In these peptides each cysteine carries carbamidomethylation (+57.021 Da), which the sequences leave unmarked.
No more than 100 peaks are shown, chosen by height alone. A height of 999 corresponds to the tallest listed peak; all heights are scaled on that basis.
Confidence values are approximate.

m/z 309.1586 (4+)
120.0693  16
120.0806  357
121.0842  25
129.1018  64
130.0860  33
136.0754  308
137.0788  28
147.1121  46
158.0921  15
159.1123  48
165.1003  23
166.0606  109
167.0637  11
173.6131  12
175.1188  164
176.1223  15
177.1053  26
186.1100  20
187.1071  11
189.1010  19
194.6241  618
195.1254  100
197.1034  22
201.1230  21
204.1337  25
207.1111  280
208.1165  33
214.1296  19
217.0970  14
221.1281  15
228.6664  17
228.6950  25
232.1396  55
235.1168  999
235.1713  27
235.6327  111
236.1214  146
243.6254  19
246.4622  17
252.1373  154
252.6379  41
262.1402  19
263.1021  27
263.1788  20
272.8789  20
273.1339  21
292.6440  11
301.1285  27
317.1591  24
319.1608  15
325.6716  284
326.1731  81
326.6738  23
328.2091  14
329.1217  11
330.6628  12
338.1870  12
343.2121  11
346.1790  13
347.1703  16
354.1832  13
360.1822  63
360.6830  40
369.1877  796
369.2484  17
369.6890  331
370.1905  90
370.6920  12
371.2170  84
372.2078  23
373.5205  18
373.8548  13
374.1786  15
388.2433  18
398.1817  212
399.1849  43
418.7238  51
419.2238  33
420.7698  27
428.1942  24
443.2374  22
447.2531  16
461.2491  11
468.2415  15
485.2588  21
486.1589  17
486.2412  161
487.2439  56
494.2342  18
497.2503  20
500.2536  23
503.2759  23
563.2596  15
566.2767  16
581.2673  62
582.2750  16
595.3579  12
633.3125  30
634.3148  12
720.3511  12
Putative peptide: PHYVSFDGRR (prob. 0.99)
Mods: none | Formula: C55H80N18O15 | Theoretical neutral mass: 1232.6051 Da | Error: +0.2 ppm | Intensity explained: 79% | Bond coverage: 7 of 9 | Precursor neutral mass: 1232.605 Da | Order not shown by the fragments: P1-H2, G8-R9
Interpreted peaks: 120.0806: F immonium, 121.0842: F immonium+i, 130.0860: y3^3, 136.0754: Y immonium, 137.0788: Y immonium+i, 158.0921: y1-17, 159.1123: internal-VS-28, 175.1188: y1, 176.1223: y1+i, 186.1100: y3-17^2, 187.1071: internal-VS, 194.6241: y3^2, 195.1254: y3^2+i, 214.1296: internal-GR, 235.1168: b2, 236.1214: b2+i, 243.6254: y4-17^2, 246.4622: y6^3, 252.1373: y4^2, 252.6379: y4^2+i, 263.1021: internal-FD, 273.1339: internal-HY-28, 292.6440: b5^2, 301.1285: internal-HY, 317.1591: y5-17^2, 325.6716: y5^2, 326.1731: y5^2+i, 326.6738: y5^2+2i, 360.1822: y6-18^2, 360.6830: y6-18^2+i, 369.1877: y6^2, 369.6890: y6^2+i, 370.1905: y6^2+2i, 370.6920: y6^2+3i, 371.2170: y3-17, 388.2433: y3, 398.1817: b3, 399.1849: b3+i, 418.7238: y7^2, 419.2238: y7^2+i, 485.2588: y4-18, 486.2412: y4-17, 487.2439: y4-17+i, 497.2503: b4, 500.2536: y8^2, 566.2767: b5-18, 633.3125: y5-17, 634.3148: y5-17+i

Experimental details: Proteins were subjected to digestion with trypsin. Note that the data were acquired on Q Exactive HF with HCD fragmentation.